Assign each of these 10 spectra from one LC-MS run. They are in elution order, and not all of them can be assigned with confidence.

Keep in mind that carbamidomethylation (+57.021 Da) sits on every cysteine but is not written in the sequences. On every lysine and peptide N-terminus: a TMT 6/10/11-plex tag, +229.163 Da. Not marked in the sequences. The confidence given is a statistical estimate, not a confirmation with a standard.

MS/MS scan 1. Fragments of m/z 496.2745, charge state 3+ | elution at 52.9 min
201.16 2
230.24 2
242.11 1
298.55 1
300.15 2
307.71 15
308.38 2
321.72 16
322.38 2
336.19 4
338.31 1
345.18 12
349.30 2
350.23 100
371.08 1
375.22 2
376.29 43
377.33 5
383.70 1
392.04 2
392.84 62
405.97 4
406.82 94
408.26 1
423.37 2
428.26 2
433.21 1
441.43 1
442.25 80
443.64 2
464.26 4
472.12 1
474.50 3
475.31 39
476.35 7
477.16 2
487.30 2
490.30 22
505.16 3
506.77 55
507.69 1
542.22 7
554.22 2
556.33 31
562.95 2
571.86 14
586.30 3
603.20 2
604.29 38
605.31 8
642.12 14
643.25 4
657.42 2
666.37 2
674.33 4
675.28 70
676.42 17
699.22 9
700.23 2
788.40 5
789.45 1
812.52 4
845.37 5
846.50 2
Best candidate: DCHGIAQ(+0.98)VK, very high, 99%
Interpreted peaks:
201.16 2 ?
230.24 2 ?
242.11 1 ?
298.55 1 ?
300.15 2 ?
307.71 15 ?
308.38 2 ?
321.72 16 b3++
322.38 2 ?
336.19 4 ?
338.31 1 ?
345.18 12 b1
349.30 2 ?
350.23 100 b4++
371.08 1 ?
375.22 2 ?
376.29 43 y1
377.33 5 y1 isotope
383.70 1 ?
392.04 2 ?
392.84 62 ?
405.97 4 ?
406.82 94 b5++
408.26 1 ?
423.37 2 ?
428.26 2 ?
433.21 1 ?
441.43 1 ?
442.25 80 b6++
443.64 2 ?
464.26 4 ?
472.12 1 ?
474.50 3 ?
475.31 39 y2
476.35 7 y2 isotope
477.16 2 ?
487.30 2 ?
490.30 22 parent-H2O+++
505.16 3 b2
506.77 55 b7++
507.69 1 ?
542.22 7 ?
554.22 2 ?
556.33 31 b8++
562.95 2 ?
571.86 14 y8++
586.30 3 y3-H2O
603.20 2 ?
604.29 38 y3
605.31 8 y3 isotope
642.12 14 b3
643.25 4 b3 isotope
657.42 2 ?
666.37 2 ?
674.33 4 ?
675.28 70 y4
676.42 17 y4 isotope
699.22 9 b4
700.23 2 b4 isotope
788.40 5 y5
789.45 1 y5 isotope
812.52 4 ?
845.37 5 y6
846.50 2 y6 isotope

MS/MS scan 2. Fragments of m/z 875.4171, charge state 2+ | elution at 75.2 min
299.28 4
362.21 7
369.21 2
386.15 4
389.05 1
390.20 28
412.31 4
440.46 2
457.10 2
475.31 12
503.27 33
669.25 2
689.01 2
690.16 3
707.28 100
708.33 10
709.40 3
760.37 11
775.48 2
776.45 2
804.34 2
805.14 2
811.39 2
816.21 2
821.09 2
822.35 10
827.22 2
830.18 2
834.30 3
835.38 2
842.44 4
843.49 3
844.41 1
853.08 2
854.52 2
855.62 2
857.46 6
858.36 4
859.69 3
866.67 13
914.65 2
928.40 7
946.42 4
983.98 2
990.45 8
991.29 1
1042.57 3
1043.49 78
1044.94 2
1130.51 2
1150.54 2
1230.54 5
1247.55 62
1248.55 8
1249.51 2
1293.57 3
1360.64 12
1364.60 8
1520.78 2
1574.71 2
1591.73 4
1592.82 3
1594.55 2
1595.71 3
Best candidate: CIPCPAN(+0.98)SYAPNR, very high, 99%
Interpreted peaks:
299.28 4 ?
362.21 7 a1
369.21 2 y3-NH3
386.15 4 y3
389.05 1 ?
390.20 28 b1
412.31 4 ?
440.46 2 ?
457.10 2 y4
475.31 12 a2
503.27 33 b2
669.25 2 ?
689.01 2 ?
690.16 3 ?
707.28 100 y6
708.33 10 y6 isotope
709.40 3 ?
760.37 11 b4
775.48 2 ?
776.45 2 ?
804.34 2 y7-H2O
805.14 2 ?
811.39 2 ?
816.21 2 ?
821.09 2 ?
822.35 10 y7
827.22 2 ?
830.18 2 ?
834.30 3 ?
835.38 2 ?
842.44 4 ?
843.49 3 ?
844.41 1 ?
853.08 2 ?
854.52 2 ?
855.62 2 ?
857.46 6 b5
858.36 4 b5 isotope
859.69 3 ?
866.67 13 parent-H2O++
914.65 2 ?
928.40 7 b6
946.42 4 ?
983.98 2 ?
990.45 8 y9
991.29 1 y9 isotope
1042.57 3 ?
1043.49 78 b7
1044.94 2 ?
1130.51 2 b8
1150.54 2 ?
1230.54 5 y11-NH3
1247.55 62 y11
1248.55 8 y11 isotope
1249.51 2 ?
1293.57 3 b9
1360.64 12 y12
1364.60 8 b10
1520.78 2 ?
1574.71 2 ?
1591.73 4 ?
1592.82 3 ?
1594.55 2 ?
1595.71 3 ?

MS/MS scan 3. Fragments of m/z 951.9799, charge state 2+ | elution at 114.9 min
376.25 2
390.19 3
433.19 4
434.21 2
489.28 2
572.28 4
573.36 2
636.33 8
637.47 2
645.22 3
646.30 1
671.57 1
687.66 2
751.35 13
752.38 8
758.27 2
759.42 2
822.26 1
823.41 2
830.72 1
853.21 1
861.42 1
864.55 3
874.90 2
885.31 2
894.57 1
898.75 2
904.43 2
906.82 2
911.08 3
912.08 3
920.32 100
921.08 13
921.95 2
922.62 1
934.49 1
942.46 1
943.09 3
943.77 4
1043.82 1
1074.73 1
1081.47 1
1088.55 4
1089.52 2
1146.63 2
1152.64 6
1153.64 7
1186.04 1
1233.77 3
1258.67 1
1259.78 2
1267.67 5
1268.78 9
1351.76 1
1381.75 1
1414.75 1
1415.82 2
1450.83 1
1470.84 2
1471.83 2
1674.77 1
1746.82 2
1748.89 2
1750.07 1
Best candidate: CVFDAGCLDLM(+15.99)K, high, 90%
Interpreted peaks:
376.25 2 y1
390.19 3 b1
433.19 4 ?
434.21 2 ?
489.28 2 ?
572.28 4 ?
573.36 2 ?
636.33 8 ?
637.47 2 ?
645.22 3 ?
646.30 1 ?
671.57 1 ?
687.66 2 ?
751.35 13 b4 or y4
752.38 8 ?
758.27 2 ?
759.42 2 ?
822.26 1 ?
823.41 2 ?
830.72 1 ?
853.21 1 ?
861.42 1 ?
864.55 3 y5
874.90 2 ?
885.31 2 ?
894.57 1 ?
898.75 2 ?
904.43 2 ?
906.82 2 ?
911.08 3 ?
912.08 3 ?
920.32 100 ?
921.08 13 ?
921.95 2 ?
922.62 1 ?
934.49 1 ?
942.46 1 ?
943.09 3 parent-H2O++
943.77 4 ?
1043.82 1 ?
1074.73 1 ?
1081.47 1 ?
1088.55 4 ?
1089.52 2 ?
1146.63 2 ?
1152.64 6 ?
1153.64 7 ?
1186.04 1 ?
1233.77 3 ?
1258.67 1 ?
1259.78 2 ?
1267.67 5 ?
1268.78 9 ?
1351.76 1 ?
1381.75 1 ?
1414.75 1 ?
1415.82 2 ?
1450.83 1 ?
1470.84 2 ?
1471.83 2 ?
1674.77 1 ?
1746.82 2 ?
1748.89 2 ?
1750.07 1 ?

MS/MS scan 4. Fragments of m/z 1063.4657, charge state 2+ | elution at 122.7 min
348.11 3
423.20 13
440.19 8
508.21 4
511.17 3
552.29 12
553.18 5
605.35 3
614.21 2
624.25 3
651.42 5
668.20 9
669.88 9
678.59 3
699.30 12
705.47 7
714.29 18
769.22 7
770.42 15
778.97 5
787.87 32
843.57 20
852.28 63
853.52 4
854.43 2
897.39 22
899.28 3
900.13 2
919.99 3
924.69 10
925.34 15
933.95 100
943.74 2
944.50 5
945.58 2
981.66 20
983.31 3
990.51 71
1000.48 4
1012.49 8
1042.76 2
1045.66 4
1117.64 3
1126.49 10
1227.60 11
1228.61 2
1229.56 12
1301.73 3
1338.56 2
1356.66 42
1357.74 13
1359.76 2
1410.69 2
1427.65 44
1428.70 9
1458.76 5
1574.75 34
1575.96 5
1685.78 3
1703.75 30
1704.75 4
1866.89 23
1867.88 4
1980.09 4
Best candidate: DYCTQDNTEAFEYLQ, very high, 99%
Interpreted peaks:
348.11 3 ?
423.20 13 y3
440.19 8 ?
508.21 4 b2
511.17 3 ?
552.29 12 y4
553.18 5 y4 isotope
605.35 3 ?
614.21 2 ?
624.25 3 ?
651.42 5 ?
668.20 9 b3
669.88 9 ?
678.59 3 ?
699.30 12 y5
705.47 7 ?
714.29 18 ?
769.22 7 ?
770.42 15 y6
778.97 5 ?
787.87 32 ?
843.57 20 ?
852.28 63 ?
853.52 4 ?
854.43 2 ?
897.39 22 b5
899.28 3 ?
900.13 2 ?
919.99 3 ?
924.69 10 ?
925.34 15 ?
933.95 100 ?
943.74 2 ?
944.50 5 ?
945.58 2 ?
981.66 20 ?
983.31 3 ?
990.51 71 ?
1000.48 4 y8
1012.49 8 b6
1042.76 2 ?
1045.66 4 ?
1117.64 3 ?
1126.49 10 b7
1227.60 11 b8
1228.61 2 b8 isotope
1229.56 12 y10
1301.73 3 ?
1338.56 2 b9-H2O
1356.66 42 b9
1357.74 13 ?
1359.76 2 ?
1410.69 2 b10-NH3
1427.65 44 b10
1428.70 9 b10 isotope
1458.76 5 y12
1574.75 34 b11
1575.96 5 ?
1685.78 3 b12-H2O
1703.75 30 b12
1704.75 4 b12 isotope
1866.89 23 b13
1867.88 4 b13 isotope
1980.09 4 b14

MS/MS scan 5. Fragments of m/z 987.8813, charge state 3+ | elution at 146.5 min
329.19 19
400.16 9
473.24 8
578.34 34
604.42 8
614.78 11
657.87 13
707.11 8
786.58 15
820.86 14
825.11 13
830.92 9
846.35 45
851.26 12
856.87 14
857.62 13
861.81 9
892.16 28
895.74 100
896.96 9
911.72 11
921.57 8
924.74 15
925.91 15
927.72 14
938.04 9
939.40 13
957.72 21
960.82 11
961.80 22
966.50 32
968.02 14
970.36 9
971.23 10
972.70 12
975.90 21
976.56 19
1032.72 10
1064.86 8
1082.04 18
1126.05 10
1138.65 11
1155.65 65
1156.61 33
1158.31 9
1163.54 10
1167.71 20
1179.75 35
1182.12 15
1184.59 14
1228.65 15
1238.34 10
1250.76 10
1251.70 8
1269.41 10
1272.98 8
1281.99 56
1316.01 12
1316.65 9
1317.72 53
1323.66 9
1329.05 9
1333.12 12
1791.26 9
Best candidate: EFAPSPVTVASPEVAAPALVLGSAAAPGR, high, 90%
Interpreted peaks:
329.19 19 y3
400.16 9 y4
473.24 8 ?
578.34 34 ?
604.42 8 ?
614.78 11 ?
657.87 13 ?
707.11 8 b12++
786.58 15 ?
820.86 14 b14++
825.11 13 ?
830.92 9 ?
846.35 45 ?
851.26 12 ?
856.87 14 b15++
857.62 13 ?
861.81 9 ?
892.16 28 b16++
895.74 100 ?
896.96 9 ?
911.72 11 ?
921.57 8 ?
924.74 15 ?
925.91 15 ?
927.72 14 ?
938.04 9 ?
939.40 13 ?
957.72 21 b7
960.82 11 ?
961.80 22 ?
966.50 32 ?
968.02 14 ?
970.36 9 ?
971.23 10 ?
972.70 12 ?
975.90 21 ?
976.56 19 ?
1032.72 10 b19++
1064.86 8 ?
1082.04 18 b20++
1126.05 10 ?
1138.65 11 b21++
1155.65 65 ?
1156.61 33 ?
1158.31 9 b22-H2O++
1163.54 10 ?
1167.71 20 ?
1179.75 35 y13
1182.12 15 ?
1184.59 14 ?
1228.65 15 b10 or y27++
1238.34 10 ?
1250.76 10 y14
1251.70 8 y14 isotope
1269.41 10 ?
1272.98 8 b25-H2O++
1281.99 56 b25++
1316.01 12 ?
1316.65 9 ?
1317.72 53 b26++
1323.66 9 ?
1329.05 9 ?
1333.12 12 ?
1791.26 9 ?

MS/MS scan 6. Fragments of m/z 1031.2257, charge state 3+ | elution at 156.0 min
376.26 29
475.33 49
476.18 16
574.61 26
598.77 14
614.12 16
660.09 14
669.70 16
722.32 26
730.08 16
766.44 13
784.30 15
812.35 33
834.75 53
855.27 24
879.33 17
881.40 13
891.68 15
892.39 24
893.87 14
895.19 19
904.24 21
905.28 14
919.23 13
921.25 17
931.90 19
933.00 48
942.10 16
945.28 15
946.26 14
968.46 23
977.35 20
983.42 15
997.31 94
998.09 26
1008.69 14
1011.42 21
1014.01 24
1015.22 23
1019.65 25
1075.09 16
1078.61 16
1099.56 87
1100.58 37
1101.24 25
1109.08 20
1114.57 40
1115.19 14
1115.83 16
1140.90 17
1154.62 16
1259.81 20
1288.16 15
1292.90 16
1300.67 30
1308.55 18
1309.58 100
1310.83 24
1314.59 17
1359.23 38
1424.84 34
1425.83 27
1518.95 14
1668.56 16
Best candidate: VGLDVVTGEPIDPQSGAIFDN(+0.98)YVVK, high, 85%
Interpreted peaks:
376.26 29 y1
475.33 49 y2
476.18 16 y2 isotope
574.61 26 y3
598.77 14 ?
614.12 16 ?
660.09 14 ?
669.70 16 ?
722.32 26 ?
730.08 16 ?
766.44 13 ?
784.30 15 ?
812.35 33 b6
834.75 53 y13++
855.27 24 ?
879.33 17 ?
881.40 13 ?
891.68 15 ?
892.39 24 y14++
893.87 14 ?
895.19 19 ?
904.24 21 ?
905.28 14 ?
919.23 13 ?
921.25 17 ?
931.90 19 ?
933.00 48 b17++
942.10 16 ?
945.28 15 ?
946.26 14 ?
968.46 23 ?
977.35 20 ?
983.42 15 ?
997.31 94 y16++
998.09 26 ?
1008.69 14 ?
1011.42 21 ?
1014.01 24 ?
1015.22 23 ?
1019.65 25 ?
1075.09 16 ?
1078.61 16 ?
1099.56 87 b9
1100.58 37 b9 isotope
1101.24 25 ?
1109.08 20 ?
1114.57 40 y7
1115.19 14 ?
1115.83 16 ?
1140.90 17 y19++
1154.62 16 ?
1259.81 20 b22++
1288.16 15 ?
1292.90 16 ?
1300.67 30 ?
1308.55 18 ?
1309.58 100 b23++ or b11
1310.83 24 ?
1314.59 17 ?
1359.23 38 ?
1424.84 34 b12
1425.83 27 b12 isotope
1518.95 14 ?
1668.56 16 ?

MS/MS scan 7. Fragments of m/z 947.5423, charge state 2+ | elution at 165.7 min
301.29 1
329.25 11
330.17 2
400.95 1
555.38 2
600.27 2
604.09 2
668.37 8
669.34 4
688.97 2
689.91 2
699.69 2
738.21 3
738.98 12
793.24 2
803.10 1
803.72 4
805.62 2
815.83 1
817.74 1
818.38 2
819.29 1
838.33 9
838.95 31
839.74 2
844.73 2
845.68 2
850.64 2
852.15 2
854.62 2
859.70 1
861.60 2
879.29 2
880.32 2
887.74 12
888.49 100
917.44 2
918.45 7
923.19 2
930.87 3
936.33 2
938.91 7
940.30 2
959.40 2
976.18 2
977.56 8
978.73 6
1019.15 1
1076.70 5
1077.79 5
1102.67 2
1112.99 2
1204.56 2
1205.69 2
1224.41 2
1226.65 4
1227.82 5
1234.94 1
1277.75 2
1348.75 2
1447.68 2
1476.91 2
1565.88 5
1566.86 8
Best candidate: VPEIPLVVQDGVEAVT, high, 90%
Interpreted peaks:
301.29 1 ?
329.25 11 b1
330.17 2 ?
400.95 1 ?
555.38 2 b3
600.27 2 ?
604.09 2 ?
668.37 8 b4
669.34 4 b4 isotope
688.97 2 ?
689.91 2 ?
699.69 2 ?
738.21 3 ?
738.98 12 ?
793.24 2 ?
803.10 1 ?
803.72 4 ?
805.62 2 ?
815.83 1 ?
817.74 1 ?
818.38 2 ?
819.29 1 ?
838.33 9 ?
838.95 31 ?
839.74 2 ?
844.73 2 ?
845.68 2 ?
850.64 2 a6
852.15 2 ?
854.62 2 ?
859.70 1 ?
861.60 2 ?
879.29 2 ?
880.32 2 ?
887.74 12 ?
888.49 100 ?
917.44 2 y9
918.45 7 ?
923.19 2 ?
930.87 3 ?
936.33 2 ?
938.91 7 ?
940.30 2 ?
959.40 2 ?
976.18 2 ?
977.56 8 b7
978.73 6 b7 isotope
1019.15 1 ?
1076.70 5 b8
1077.79 5 b8 isotope
1102.67 2 ?
1112.99 2 ?
1204.56 2 ?
1205.69 2 ?
1224.41 2 ?
1226.65 4 y12
1227.82 5 ?
1234.94 1 ?
1277.75 2 ?
1348.75 2 ?
1447.68 2 ?
1476.91 2 ?
1565.88 5 y15
1566.86 8 ?

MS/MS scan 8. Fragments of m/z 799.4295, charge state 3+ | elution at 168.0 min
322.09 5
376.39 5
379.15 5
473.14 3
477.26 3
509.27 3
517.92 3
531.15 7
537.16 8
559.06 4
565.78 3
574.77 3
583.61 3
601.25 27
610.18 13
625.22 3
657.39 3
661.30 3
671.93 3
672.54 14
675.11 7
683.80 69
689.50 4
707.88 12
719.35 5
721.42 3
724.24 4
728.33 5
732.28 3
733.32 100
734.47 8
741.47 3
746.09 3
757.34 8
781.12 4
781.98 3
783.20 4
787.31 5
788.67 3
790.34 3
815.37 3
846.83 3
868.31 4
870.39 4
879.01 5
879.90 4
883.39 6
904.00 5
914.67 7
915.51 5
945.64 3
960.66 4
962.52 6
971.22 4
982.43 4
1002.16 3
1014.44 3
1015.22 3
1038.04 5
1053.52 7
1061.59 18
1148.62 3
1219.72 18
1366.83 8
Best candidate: SLVNNPYVNLAVEEW(+3.99)LFR, low, 40%
Interpreted peaks:
322.09 5 y2
376.39 5 ?
379.15 5 ?
473.14 3 ?
477.26 3 ?
509.27 3 ?
517.92 3 ?
531.15 7 ?
537.16 8 ?
559.06 4 ?
565.78 3 ?
574.77 3 ?
583.61 3 ?
601.25 27 ?
610.18 13 ?
625.22 3 ?
657.39 3 ?
661.30 3 ?
671.93 3 ?
672.54 14 b10++
675.11 7 ?
683.80 69 ?
689.50 4 ?
707.88 12 b11++
719.35 5 ?
721.42 3 ?
724.24 4 ?
728.33 5 ?
732.28 3 ?
733.32 100 ?
734.47 8 ?
741.47 3 ?
746.09 3 ?
757.34 8 ?
781.12 4 ?
781.98 3 ?
783.20 4 ?
787.31 5 ?
788.67 3 ?
790.34 3 ?
815.37 3 ?
846.83 3 ?
868.31 4 ?
870.39 4 ?
879.01 5 ?
879.90 4 ?
883.39 6 y6
904.00 5 ?
914.67 7 ?
915.51 5 ?
945.64 3 ?
960.66 4 ?
962.52 6 ?
971.22 4 ?
982.43 4 y7
1002.16 3 ?
1014.44 3 ?
1015.22 3 ?
1038.04 5 b16++
1053.52 7 y8
1061.59 18 ?
1148.62 3 ?
1219.72 18 ?
1366.83 8 ?

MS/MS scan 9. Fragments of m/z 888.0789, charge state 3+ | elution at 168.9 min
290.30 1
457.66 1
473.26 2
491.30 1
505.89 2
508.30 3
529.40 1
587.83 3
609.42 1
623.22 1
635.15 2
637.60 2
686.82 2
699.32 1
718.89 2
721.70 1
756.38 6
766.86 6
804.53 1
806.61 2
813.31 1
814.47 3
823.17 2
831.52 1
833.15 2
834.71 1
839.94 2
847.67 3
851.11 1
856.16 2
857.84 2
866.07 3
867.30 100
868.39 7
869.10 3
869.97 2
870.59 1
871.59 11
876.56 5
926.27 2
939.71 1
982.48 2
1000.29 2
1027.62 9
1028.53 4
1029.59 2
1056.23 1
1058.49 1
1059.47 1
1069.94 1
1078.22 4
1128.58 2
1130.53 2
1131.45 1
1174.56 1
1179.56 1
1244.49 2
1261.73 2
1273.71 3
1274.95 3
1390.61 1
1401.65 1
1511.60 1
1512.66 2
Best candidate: Q(+0.98)NPENTIFVQMMDQFTSMDR, low, 55%; QN(+0.98)PENTIFVQMMDQFTSMDR, low, 45%
The peaks do not settle the modification site.
Interpreted peaks, taking the likeliest candidate:
290.30 1 ?
457.66 1 ?
473.26 2 ?
491.30 1 ?
505.89 2 ?
508.30 3 y4
529.40 1 ?
587.83 3 b8++
609.42 1 ?
623.22 1 ?
635.15 2 ?
637.60 2 ?
686.82 2 ?
699.32 1 ?
718.89 2 ?
721.70 1 ?
756.38 6 y6
766.86 6 b11++
804.53 1 ?
806.61 2 ?
813.31 1 ?
814.47 3 ?
823.17 2 ?
831.52 1 ?
833.15 2 ?
834.71 1 ?
839.94 2 ?
847.67 3 ?
851.11 1 ?
856.16 2 ?
857.84 2 ?
866.07 3 y14-H2O++
867.30 100 y7-NH3
868.39 7 y7-NH3 isotope
869.10 3 ?
869.97 2 ?
870.59 1 ?
871.59 11 ?
876.56 5 ?
926.27 2 ?
939.71 1 ?
982.48 2 ?
1000.29 2 ?
1027.62 9 b7
1028.53 4 b7 isotope
1029.59 2 ?
1056.23 1 ?
1058.49 1 ?
1059.47 1 ?
1069.94 1 ?
1078.22 4 b16++
1128.58 2 ?
1130.53 2 y9
1131.45 1 y9 isotope
1174.56 1 ?
1179.56 1 ?
1244.49 2 ?
1261.73 2 ?
1273.71 3 b9
1274.95 3 ?
1390.61 1 ?
1401.65 1 ?
1511.60 1 ?
1512.66 2 ?

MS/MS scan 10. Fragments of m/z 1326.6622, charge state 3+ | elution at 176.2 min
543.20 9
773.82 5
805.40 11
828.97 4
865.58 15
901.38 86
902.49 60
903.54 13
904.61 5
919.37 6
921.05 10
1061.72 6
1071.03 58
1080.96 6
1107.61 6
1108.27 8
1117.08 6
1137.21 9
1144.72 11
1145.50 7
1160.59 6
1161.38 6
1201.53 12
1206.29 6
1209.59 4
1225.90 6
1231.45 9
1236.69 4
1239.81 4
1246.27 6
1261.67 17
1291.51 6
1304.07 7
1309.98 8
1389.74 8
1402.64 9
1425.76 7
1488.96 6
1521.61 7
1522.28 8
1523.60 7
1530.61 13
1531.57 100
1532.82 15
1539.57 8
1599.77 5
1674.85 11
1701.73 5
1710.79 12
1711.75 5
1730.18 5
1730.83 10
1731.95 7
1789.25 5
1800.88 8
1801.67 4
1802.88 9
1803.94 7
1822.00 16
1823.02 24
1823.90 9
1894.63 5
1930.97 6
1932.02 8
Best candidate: GTLDATIPDGM(+15.99)SGQTFPLEAPTEELQLDYVFGYR as its M+1 isotope, low, 50%
Interpreted peaks:
543.20 9 ?
773.82 5 ?
805.40 11 ?
828.97 4 ?
865.58 15 y14++
901.38 86 b7
902.49 60 b7 isotope
903.54 13 ?
904.61 5 ?
919.37 6 y7
921.05 10 ?
1061.72 6 ?
1071.03 58 y18++
1080.96 6 ?
1107.61 6 ?
1108.27 8 ?
1117.08 6 ?
1137.21 9 ?
1144.72 11 ?
1145.50 7 ?
1160.59 6 y9
1161.38 6 ?
1201.53 12 ?
1206.29 6 ?
1209.59 4 ?
1225.90 6 ?
1231.45 9 ?
1236.69 4 ?
1239.81 4 ?
1246.27 6 ?
1261.67 17 ?
1291.51 6 ?
1304.07 7 ?
1309.98 8 ?
1389.74 8 ?
1402.64 9 y11
1425.76 7 ?
1488.96 6 ?
1521.61 7 ?
1522.28 8 ?
1523.60 7 ?
1530.61 13 ?
1531.57 100 y12
1532.82 15 ?
1539.57 8 ?
1599.77 5 ?
1674.85 11 ?
1701.73 5 ?
1710.79 12 ?
1711.75 5 ?
1730.18 5 ?
1730.83 10 ?
1731.95 7 ?
1789.25 5 ?
1800.88 8 y15
1801.67 4 ?
1802.88 9 ?
1803.94 7 ?
1822.00 16 ?
1823.02 24 ?
1823.90 9 ?
1894.63 5 ?
1930.97 6 ?
1932.02 8 ?

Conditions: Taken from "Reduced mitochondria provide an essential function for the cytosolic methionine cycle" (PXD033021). Sample from Paratrimastix pyriformis. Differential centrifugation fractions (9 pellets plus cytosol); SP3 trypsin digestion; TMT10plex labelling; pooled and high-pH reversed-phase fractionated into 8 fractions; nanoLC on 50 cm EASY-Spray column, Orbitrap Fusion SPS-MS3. Experimental condition: material: cells; tmt channels: differential centrifugation subcellular fractions (LOPIT). Proteolysis: trypsin. The peptide ions were fragmented by CID; the mass spectrometer was Orbitrap Fusion. Low-resolution MS/MS; allow 0.5 m/z on fragment masses.